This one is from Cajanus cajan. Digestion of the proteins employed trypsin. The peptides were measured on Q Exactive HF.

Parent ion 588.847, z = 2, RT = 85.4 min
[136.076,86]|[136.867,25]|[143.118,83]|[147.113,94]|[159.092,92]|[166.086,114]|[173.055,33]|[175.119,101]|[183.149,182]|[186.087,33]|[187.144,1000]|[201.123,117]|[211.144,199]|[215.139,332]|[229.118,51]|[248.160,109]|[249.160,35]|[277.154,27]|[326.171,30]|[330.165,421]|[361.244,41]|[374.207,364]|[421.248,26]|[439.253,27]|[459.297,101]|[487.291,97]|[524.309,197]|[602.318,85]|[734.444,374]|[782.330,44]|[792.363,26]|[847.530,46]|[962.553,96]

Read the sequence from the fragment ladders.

Neutral mass 1175.679 Da (precursor m/z 588.847, 2+).

The y series goes from the C-terminus, and its starting value is water plus a proton (19.018):
y1 147.113: +128.095 = K
y2 248.160: +101.047 = T
y3 361.244: +113.084 = L/I
y4 524.309: +163.065 = Y
y6 734.444: +210.135 = perhaps L/I + P (order unknown)
y7 847.530: +113.086 = L/I
y8 962.553: +115.023 = D
MH+ minus the last y ion: 214.13 = perhaps L/I + T (order unknown)

b series from the N-terminal end, starting value H+ (1.007):
b2 215.139: +214.132 = perhaps L/I + T (order unknown)
b3 330.165: +115.026 = D

Partial sequence: [214.132 Da]DL[210.135 Da]YLTK. Each L may be isoleucine.

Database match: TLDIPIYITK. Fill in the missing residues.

Gap 214.132 -> TL (214.132)
Gap 210.135 -> PI (210.137)
Calculated mass 1175.680 Da; observed 1175.679 Da.

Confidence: confident
Assigned peaks: 187.144 -> a2 | 330.165 -> b3 | 734.444 -> y6 | 374.207 -> int. PIY | 215.139 -> b2 | 211.144 -> int. IP | 524.309 -> y4 | 183.149 -> int. IP-CO | 201.123 -> int. LD-CO | 248.160 -> y2 | 487.291 -> int. IPIY | 962.553 -> y8 | 147.113 -> y1 | 136.076 -> imm Y | 229.118 -> int. LD | 847.530 -> y7 | 361.244 -> y3 | 249.160 -> int. IY-CO | 326.171 -> int. DIP | 277.154 -> int. IY | 439.253 -> int. LDIP